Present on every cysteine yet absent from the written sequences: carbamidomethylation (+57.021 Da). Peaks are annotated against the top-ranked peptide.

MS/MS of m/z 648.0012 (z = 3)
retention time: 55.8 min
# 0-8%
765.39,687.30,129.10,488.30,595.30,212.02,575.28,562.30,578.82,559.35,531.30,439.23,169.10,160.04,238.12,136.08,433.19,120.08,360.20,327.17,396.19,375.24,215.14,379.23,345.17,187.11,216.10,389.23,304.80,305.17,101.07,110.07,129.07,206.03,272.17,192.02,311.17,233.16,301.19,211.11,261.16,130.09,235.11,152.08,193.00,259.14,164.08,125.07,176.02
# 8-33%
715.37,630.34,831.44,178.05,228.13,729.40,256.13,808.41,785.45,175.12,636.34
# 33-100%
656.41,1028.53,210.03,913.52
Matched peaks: 101.07 = immonium Q, 129.07 = a1, 169.10 = internal PA, 175.12 = y1, 187.11 = internal SV, 228.13 = a2, 238.12 = b2-H2O, 256.13 = b2, 259.14 = y2-NH3, 327.17 = b3, 375.24 = y3, 396.19 = b4-H2O, 578.82 = y10++, 636.34 = y11++, 656.41 = y6, 715.37 = y13++, 785.45 = y7, 808.41 = y15++, 913.52 = y8, 1028.53 = y9
First choice: (+42.01)-NVASVSADKDQEPALVTR
Assignment confidence: 0.85
Alternative assignments: another sequence or form - 0.15
Modifications: acetylation on the N-terminus | Matched intensity: 56% | Bond coverage: 11 of 17 | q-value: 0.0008 | From protein: Glycerol-3-phosphate acyltransferase (CHLRE_06g273250v5, H9CTH0) | Residues: 30-47 | Measured neutral mass: 1940.982 Da

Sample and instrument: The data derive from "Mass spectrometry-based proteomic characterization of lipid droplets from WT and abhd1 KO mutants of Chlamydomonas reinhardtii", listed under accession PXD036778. Sample source (organism): Chlamydomonas reinhardtii. Experimental condition: material: isolated lipid droplets; treatment: nitrogen starvation; genotype: abhd1-1 knockout. Enzymatic digestion was performed using trypsin. Instrument for these spectra: Q Exactive HF.